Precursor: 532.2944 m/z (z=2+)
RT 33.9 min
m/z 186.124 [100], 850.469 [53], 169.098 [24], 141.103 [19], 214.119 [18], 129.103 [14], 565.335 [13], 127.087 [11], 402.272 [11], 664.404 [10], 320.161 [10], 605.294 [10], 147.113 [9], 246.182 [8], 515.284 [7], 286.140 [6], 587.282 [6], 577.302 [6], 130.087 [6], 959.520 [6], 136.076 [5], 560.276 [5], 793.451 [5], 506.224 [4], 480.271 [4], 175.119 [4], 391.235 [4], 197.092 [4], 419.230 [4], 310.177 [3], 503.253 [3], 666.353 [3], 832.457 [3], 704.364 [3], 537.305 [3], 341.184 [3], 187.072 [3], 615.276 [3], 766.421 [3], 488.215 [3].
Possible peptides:
1. NVGEVYGVVK | 0.99
PTMs: none
Formula: C48H78N12O15
Precursor error: +3.1 ppm
Share of listed intensity explained: 68%
Protein: Adenylosuccinate synthetase isozyme 2 (ADSS2, P30520)
Residues: 289-298
Annotation: {"147.113": "y1", "246.182": "y2", "402.272": "y4", "565.335": "y5", "664.404": "y6", "793.451": "y7", "850.469": "y8", "214.119": "b2", "129.103": "y1-H2O", "130.087": "y1-NH3", "832.457": "y8-H2O", "197.092": "b2-NH3", "186.124": "a2", "187.072": "int(GE)", "286.140": "int(VGE)", "320.161": "int(VYG)", "419.230": "int(VYGV)", "136.076": "immonium Y"}

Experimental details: Source species: Homo sapiens. Fragmentation: HCD.